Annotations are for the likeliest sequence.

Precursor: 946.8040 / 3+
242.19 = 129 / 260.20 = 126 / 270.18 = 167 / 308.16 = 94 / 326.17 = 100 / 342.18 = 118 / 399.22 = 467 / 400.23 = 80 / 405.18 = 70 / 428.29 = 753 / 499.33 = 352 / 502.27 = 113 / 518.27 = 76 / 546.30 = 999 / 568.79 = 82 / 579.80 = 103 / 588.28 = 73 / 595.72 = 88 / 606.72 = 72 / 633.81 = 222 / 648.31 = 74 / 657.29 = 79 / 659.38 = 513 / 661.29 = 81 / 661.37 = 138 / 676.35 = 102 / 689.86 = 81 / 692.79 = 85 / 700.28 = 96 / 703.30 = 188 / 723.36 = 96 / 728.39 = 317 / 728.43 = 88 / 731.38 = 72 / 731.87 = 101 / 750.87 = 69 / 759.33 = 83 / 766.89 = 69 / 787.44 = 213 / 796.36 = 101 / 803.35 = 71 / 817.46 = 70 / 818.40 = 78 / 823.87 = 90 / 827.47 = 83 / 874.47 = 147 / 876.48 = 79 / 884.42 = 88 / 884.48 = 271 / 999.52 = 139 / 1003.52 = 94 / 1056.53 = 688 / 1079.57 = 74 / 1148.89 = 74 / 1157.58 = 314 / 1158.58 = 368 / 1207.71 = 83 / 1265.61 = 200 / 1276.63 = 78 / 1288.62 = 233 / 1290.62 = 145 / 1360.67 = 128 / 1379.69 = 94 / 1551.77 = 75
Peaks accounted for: 260.20 y2+ +LK, 428.29 y4+ +PA, 499.33 y5+ +A, 728.39 y7+ +ND, 827.47 y8+ +V, 884.48 y9+ +G, 999.52 y10+ +D, 1056.53 y11+ +G, 1157.58 y12+ +T, 1288.62 y13+ +M, 270.18 b2+ +[Carbamidomethyl]-IV, 399.22 b3+ +E, 546.30 b4+ +F, 659.38 b5+ +L, 787.44 b6+ +Q, 874.47 b7+ +S, 1265.61 b10+ +FDE, 1003.52 b8-H2O+, 1360.67 b11-H2O+, 242.19 a2+, 405.18 int(TAMT), 1158.58 y12+ iso1
Match: [Carbamidomethyl]-IVEFLQSFDEITAMTGDGVNDAPALK (moderate)
Measured neutral mass: 2837.390 Da

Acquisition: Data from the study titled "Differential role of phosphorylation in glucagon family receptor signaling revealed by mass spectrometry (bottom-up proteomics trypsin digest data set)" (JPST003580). The sample was prepared from Homo sapiens. Sample conditions: strain: FreeStyle 293-F; material: cells; treatment: vehicle (DMSO); time: 10 min. Protease used: trypsin.